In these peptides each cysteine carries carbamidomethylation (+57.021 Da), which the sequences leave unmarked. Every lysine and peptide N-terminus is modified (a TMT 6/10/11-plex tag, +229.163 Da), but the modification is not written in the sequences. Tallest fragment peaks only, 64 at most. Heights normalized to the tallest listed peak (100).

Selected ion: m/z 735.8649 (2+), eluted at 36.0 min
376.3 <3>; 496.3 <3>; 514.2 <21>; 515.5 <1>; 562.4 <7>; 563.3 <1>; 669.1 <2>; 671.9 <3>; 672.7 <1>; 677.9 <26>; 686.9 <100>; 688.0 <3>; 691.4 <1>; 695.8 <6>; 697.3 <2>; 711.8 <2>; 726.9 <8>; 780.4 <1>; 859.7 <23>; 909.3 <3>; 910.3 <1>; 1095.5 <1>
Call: GASS[+79.9663]PAEGEK (moderate); else GAS[+79.9663]SPAEGEK (very low)
Source protein: Potassium voltage-gated channel subfamily KQT member 3 (Kcnq3, Q8K3F6)
Measured neutral mass: 1469.715 Da
Peak annotations (top candidate): y1 (376.3), b4-H3PO4 (514.2), y3 (562.4), y3 isotope (563.3), precursor-H3PO4++ (686.9), precursor-H2O++ (726.9), b6 (780.4), b7 (909.3), b7 isotope (910.3)

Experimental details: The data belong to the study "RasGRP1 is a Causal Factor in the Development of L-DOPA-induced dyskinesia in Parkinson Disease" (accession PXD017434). Organism: Mus musculus. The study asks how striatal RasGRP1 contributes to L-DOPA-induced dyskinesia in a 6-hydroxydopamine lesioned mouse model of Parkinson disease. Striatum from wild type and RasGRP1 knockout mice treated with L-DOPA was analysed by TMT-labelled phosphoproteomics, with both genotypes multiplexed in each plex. Sample details: material: striatum; treatment: L-DOPA; extract: phosphopeptide enrichment (Fe-NTA). The digest was prepared with trypsin. Fragmentation was carried out by CID, with Orbitrap Fusion as the instrument. Expect fragment mass errors of up to 0.5 m/z.